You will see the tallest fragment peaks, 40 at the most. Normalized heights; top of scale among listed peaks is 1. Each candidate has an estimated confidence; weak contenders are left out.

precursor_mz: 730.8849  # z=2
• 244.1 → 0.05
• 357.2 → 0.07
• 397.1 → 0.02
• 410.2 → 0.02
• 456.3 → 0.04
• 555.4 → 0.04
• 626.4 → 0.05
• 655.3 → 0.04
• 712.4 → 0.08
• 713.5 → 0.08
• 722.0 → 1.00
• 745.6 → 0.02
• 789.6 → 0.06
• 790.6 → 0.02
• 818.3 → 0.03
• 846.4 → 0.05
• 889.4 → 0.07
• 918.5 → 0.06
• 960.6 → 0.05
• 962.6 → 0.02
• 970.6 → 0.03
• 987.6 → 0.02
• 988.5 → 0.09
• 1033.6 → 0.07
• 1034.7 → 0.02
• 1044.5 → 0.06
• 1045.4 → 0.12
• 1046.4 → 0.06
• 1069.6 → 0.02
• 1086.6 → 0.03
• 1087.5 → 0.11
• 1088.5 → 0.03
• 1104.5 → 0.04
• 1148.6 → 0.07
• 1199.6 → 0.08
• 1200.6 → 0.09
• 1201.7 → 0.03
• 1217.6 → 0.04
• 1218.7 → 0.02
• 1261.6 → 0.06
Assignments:
ion	m/z
y_2	244.1
y_3	357.2
y_4	456.3
y_5	555.4
y_6	626.4
y_7	789.6
y_8	918.5
y_9	1033.6
y_10	1148.6
y_11	1261.6
b_10	1104.5
b_11	1217.6
b_4-H2O	410.2
b_6-NH3	655.3
b_7-NH3	818.3
b_8-NH3	889.4
b_9-NH3	988.5
b_10-H2O	1086.6
b_10-NH3	1087.5
b_11-H2O	1199.6
b_11-NH3	1200.6
parent-H2O++	722.0
y_7 iso1	790.6
y_9 iso1	1034.7
b_10-NH3 iso1	1088.5
b_11-NH3 iso1	1201.7
b_11 iso1	1218.7
Suggested sequence: QALDDEYAVVIPK
Estimated probability: 99%
Formula: C66H105N15O22
Monoisotopic mass: 1459.7559 Da
Precursor error: -0.4 ppm
Intensity explained: 79%
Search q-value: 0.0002
Precursor neutral mass: 1459.755 Da

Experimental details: Recorded for this sample: run type: fraction series; organism: Methanosaeta and Candidatus Velamenicoccus archaeovorus (enrichment culture); material: cells; medium: methanogenic medium with limonene as carbon source; extract: 10 000 S pellet (10kS cells); fraction: gel slice 01. The digesting enzyme was trypsin. For these measurements the instrument was LTQ Orbitrap Velos and fragmentation was done by CID. The fragment scans are low resolution (about ±0.5 m/z).